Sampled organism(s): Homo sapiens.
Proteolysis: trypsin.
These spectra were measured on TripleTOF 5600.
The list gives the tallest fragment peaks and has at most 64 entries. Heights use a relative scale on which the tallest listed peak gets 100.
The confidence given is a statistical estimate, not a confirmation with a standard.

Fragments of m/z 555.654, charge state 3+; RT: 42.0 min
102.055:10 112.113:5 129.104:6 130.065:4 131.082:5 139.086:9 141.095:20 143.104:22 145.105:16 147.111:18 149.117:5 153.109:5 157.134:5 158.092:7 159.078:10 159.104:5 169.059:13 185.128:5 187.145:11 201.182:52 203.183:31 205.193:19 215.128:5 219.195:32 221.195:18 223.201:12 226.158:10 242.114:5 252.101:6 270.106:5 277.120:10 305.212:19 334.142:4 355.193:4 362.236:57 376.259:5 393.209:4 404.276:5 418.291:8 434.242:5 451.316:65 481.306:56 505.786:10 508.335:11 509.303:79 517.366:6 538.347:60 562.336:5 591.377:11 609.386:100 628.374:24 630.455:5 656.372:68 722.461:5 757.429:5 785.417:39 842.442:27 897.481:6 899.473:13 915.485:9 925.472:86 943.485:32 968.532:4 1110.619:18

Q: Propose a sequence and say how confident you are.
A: [+304.2054]-GFFEGTIASK[+304.2054] - almost certain

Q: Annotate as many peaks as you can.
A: imm(E) (102.055); GT-28 internal (131.082); IA-28 internal (157.134); GT internal (159.078); IA internal (185.128); y1^2+ (226.158); FE internal (277.120); cleaved tag (305.212); FEG internal (334.142); b1 (362.236); y1 (451.316); a2 (481.306); b2 (509.303); y2 (538.347); y3-18 (591.377); y3 (609.386); a3 (628.374); b3 (656.372); y4 (722.461); b4 (785.417); b5 (842.442); a6 (915.485); b6-18 (925.472); b6 (943.485)

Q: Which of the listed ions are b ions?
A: b1, b2, b3, b4, b5 and b6.

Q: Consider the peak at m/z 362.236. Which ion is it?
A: m/z 362.236 represents b1, namely the first residue (G), charge 1+.

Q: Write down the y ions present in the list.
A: y1, y2, y3 and y4.